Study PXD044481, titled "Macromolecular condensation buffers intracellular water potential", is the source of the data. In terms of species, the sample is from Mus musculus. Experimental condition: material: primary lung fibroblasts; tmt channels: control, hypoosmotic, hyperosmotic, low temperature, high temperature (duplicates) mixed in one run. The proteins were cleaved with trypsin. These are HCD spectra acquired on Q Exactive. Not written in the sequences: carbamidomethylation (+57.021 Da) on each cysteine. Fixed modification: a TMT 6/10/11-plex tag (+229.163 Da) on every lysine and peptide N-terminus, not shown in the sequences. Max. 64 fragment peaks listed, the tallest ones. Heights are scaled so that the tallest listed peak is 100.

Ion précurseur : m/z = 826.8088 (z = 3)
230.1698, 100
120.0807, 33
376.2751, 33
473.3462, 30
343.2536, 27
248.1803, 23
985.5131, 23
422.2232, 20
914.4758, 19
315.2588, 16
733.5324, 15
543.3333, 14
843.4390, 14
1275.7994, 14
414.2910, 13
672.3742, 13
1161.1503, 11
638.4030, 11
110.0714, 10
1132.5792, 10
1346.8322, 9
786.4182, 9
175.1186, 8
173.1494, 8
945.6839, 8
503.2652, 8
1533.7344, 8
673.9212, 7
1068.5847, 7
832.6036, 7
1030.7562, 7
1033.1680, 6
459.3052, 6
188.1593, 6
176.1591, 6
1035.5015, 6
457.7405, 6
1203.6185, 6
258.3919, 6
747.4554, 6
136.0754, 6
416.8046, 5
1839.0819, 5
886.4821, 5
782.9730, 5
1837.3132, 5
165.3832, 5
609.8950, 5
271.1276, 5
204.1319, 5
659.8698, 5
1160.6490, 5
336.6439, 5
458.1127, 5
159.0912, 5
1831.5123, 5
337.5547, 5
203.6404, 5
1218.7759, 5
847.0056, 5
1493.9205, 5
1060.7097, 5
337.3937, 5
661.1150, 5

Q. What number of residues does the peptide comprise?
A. 18 residues.

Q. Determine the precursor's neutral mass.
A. 2477.405 Da, calculated as (m/z − 1.00728) × 3.

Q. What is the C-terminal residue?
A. Lysine [K].

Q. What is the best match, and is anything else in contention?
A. IAEENGAAFAGGTDLVKK (confident)

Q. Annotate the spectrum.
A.
mz,ion
376.2751,y1 +K
733.5324,y2 +K
832.6036,y3 +V
416.8046,y3²⁺
945.6839,y4 +L
473.3462,y4²⁺
1060.7097,y5 +D
1218.7759,y7 +GT
609.8950,y7²⁺
1275.7994,y8 +G
638.4030,y8²⁺
1346.8322,y9 +A
673.9212,y9²⁺
747.4554,y10²⁺ +F
782.9730,y11²⁺ +A
847.0056,y13²⁺ +GA
1068.5847,y17²⁺
343.2536,b1 +I
414.2910,b2 +A
543.3333,b3 +E
672.3742,b4 +E
786.4182,b5 +N
843.4390,b6 +G
914.4758,b7 +A
985.5131,b8 +A
1132.5792,b9 +F
1203.6185,b10 +A
1533.7344,b14
315.2588,a1
886.4821,a7
120.0807,immonium F
230.1698,tag ion